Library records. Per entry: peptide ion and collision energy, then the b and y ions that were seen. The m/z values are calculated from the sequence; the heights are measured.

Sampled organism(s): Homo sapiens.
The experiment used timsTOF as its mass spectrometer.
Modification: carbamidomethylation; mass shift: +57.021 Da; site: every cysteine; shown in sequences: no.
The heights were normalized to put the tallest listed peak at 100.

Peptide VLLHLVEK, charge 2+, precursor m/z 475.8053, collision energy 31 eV
(463.303 77%)[b4] (488.308 83%)[y4] (576.387 78%)[b5] (625.367 100%)[y5] (738.451 65%)[y6]

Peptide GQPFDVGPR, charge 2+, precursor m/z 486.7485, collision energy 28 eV
(329.193 15%)[y3] (428.262 27%)[y4] (543.289 59%)[y5] (644.304 37%)[b6] (690.357 40%)[y6] (787.410 100%)[y7]

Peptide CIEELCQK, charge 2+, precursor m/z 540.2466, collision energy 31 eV
(274.122 43%)[b2] (403.165 45%)[b3] (435.202 59%)[y3] (532.207 60%)[b4] (548.286 100%)[y4] (677.329 76%)[y5] (806.371 57%)[y6] (919.455 60%)[y7]

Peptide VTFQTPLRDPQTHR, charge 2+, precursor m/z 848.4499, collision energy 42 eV
(541.284 60%)[y4] (638.337 100%)[y5] (909.465 51%)[y7] (1058.563 82%)[b9] (1119.602 29%)[y9]

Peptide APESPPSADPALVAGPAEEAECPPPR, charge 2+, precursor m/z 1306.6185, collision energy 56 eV
(482.225 92%)[b5] (626.308 100%)[y5] (852.373 66%)[b9] (1020.463 87%)[b11] (1252.563 16%)[y11] (1303.653 61%)[b14] (1309.584 58%)[y12]

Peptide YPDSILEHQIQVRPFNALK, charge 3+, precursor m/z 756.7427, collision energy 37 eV
(261.123 50%)[b2] (376.150 38%)[b3] (463.182 71%)[b4] (478.230 35%)[b8 2+] (536.817 30%)[y9 2+] (542.259 21%)[b9 2+] (576.266 31%)[b5] (592.345 11%)[y5] (593.359 37%)[y10 2+] (598.801 15%)[b10 2+]
(657.388 40%)[y11 2+] (662.830 32%)[b11 2+] (689.350 27%)[b6] (689.398 37%)[y6] (725.917 30%)[y12 2+] (790.415 66%)[b13 2+] (790.439 30%)[y13 2+] (818.393 10%)[b7] (845.499 14%)[y7] (846.981 52%)[y14 2+]
(903.523 59%)[y15 2+] (944.568 4%)[y8] (947.039 100%)[y16 2+] (955.452 12%)[b8] (969.497 24%)[b16 2+] (1004.552 59%)[y17 2+] (1005.016 37%)[b17 2+] (1053.079 41%)[y18 2+] (1061.558 31%)[b18 2+] (1072.626 61%)[y9]
(1185.710 27%)[y10] (1196.595 11%)[b10] (1313.769 5%)[y11] (1450.828 11%)[y12]

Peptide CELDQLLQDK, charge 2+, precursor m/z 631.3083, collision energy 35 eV
(262.140 59%)[y2] (290.081 98%)[b2] (390.198 100%)[y3] (403.165 76%)[b3] (503.282 77%)[y4] (518.192 61%)[b4] (616.366 84%)[y5] (646.250 65%)[b5] (744.425 94%)[y6] (859.452 93%)[y7]
(972.536 100%)[y8] (1000.477 52%)[b8] (1101.579 68%)[y9]

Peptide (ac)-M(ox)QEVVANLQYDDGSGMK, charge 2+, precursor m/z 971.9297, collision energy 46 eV
(335.175 60%)[y3] (479.228 100%)[y5] (546.223 91%)[b4] (594.255 69%)[y6] (709.282 74%)[y7] (872.345 81%)[y8] (1000.404 86%)[y9] (1113.488 46%)[y10] (1227.531 91%)[y11] (1298.568 31%)[y12]
(1397.637 96%)[y13]

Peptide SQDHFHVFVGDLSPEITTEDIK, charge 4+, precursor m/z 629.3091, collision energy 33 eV
(260.197 22%)[y2] (353.685 54%)[y6 2+] (375.224 29%)[y3] (426.193 41%)[b7 2+] (468.184 66%)[b4] (499.728 34%)[b8 2+] (504.266 39%)[y4] (523.274 28%)[y9 2+] (549.262 30%)[b9 2+] (605.314 29%)[y5]
(615.252 27%)[b5] (635.286 93%)[b11 2+] (691.828 38%)[b12 2+] (706.362 49%)[y6] (709.357 18%)[y13 2+] (735.344 5%)[b13 2+] (752.311 16%)[b6] (819.446 31%)[y7] (851.379 23%)[b7] (948.488 10%)[y8]
(998.448 100%)[b8] (1045.541 5%)[y9] (1097.516 35%)[b9] (1132.573 11%)[y10] (1269.565 10%)[b11]

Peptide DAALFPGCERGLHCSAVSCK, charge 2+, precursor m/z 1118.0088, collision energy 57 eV
(493.244 33%)[y4] (564.281 59%)[y5] (672.335 76%)[b7] (948.403 46%)[y8] (1117.510 100%)[b10] (1118.508 68%)[y10] (1287.615 38%)[b12] (1563.682 8%)[y13]

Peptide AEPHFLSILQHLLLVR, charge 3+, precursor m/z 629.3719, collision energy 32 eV
(375.753 100%)[y6 2+] (496.324 71%)[y8 2+] (500.355 89%)[y4] (552.866 38%)[y9 2+] (596.382 31%)[y10 2+] (613.440 67%)[y5] (637.338 45%)[b11 2+] (652.924 43%)[y11 2+] (693.880 33%)[b12 2+] (726.458 57%)[y12 2+]
(750.498 32%)[y6] (782.383 47%)[b7] (843.514 54%)[y14 2+] (878.557 31%)[y7] (895.467 15%)[b8] (991.641 38%)[y8] (1008.551 18%)[b9] (1136.610 33%)[b10]

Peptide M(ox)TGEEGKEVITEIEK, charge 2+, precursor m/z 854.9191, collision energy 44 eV
(276.155 100%)[y2] (389.239 66%)[y3] (564.197 82%)[b5] (732.414 36%)[y6] (749.313 100%)[b7] (831.482 75%)[y7] (960.525 49%)[y8] (977.424 38%)[b9] (1090.509 24%)[b10] (1191.556 34%)[b11]
(1274.684 63%)[y11]

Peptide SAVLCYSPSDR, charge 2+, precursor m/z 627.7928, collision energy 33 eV
(258.145 75%)[b3] (371.229 89%)[b4] (474.231 100%)[y4] (531.260 44%)[b5] (561.263 83%)[y5] (694.323 63%)[b6] (724.326 14%)[y6] (878.408 47%)[b8] (884.357 90%)[y7] (997.441 58%)[y8]
(1096.509 98%)[y9]